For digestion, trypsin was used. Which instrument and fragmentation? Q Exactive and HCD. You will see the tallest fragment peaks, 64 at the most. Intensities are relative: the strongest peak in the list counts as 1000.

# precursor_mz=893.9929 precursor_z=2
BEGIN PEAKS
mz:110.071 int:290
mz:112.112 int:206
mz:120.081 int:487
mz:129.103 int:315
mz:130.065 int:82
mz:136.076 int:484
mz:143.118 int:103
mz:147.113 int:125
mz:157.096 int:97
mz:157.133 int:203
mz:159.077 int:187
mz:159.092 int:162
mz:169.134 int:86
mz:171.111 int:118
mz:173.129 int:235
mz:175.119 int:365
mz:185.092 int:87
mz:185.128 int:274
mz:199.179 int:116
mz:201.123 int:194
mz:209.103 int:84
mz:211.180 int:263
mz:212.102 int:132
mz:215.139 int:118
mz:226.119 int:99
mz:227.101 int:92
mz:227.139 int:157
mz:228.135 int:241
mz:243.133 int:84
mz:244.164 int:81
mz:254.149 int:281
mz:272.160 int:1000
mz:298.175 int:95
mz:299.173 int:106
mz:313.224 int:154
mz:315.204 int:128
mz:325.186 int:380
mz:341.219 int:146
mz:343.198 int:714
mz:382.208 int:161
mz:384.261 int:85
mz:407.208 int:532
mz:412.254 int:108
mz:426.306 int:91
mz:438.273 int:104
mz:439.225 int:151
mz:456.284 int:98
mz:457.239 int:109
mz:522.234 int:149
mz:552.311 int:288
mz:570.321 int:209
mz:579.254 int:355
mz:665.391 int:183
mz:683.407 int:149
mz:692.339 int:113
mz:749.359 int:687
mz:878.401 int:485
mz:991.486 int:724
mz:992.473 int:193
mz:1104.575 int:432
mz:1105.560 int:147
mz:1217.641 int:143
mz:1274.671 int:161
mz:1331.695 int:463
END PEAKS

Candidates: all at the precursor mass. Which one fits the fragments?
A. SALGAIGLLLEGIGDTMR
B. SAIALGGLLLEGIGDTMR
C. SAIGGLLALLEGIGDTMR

Candidate B. Matched b and y ion counts: 15 for A, 17 for B and 12 for C.

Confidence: very high
What each peak is: {"143.118": "internal LG-CO", "157.133": "internal AI-CO", "159.077": "b2", "171.111": "internal LG", "175.119": "y1", "185.128": "internal AI", "215.139": "internal LE-CO", "228.135": "internal LGG", "243.133": "internal LE", "244.164": "a3", "254.149": "b3-H2O", "272.160": "b3", "299.173": "internal ALGG", "315.204": "a4", "325.186": "b4-H2O", "341.219": "internal LGGL", "343.198": "b4", "407.208": "y3", "438.273": "b5-H2O", "456.284": "b5", "522.234": "y4", "552.311": "b7-H2O", "570.321": "b7", "579.254": "y5", "665.391": "b8-H2O", "683.407": "b8", "692.339": "y6", "749.359": "y7", "878.401": "y8", "991.486": "y9", "1104.575": "y10", "1274.671": "y12", "1331.695": "y13"}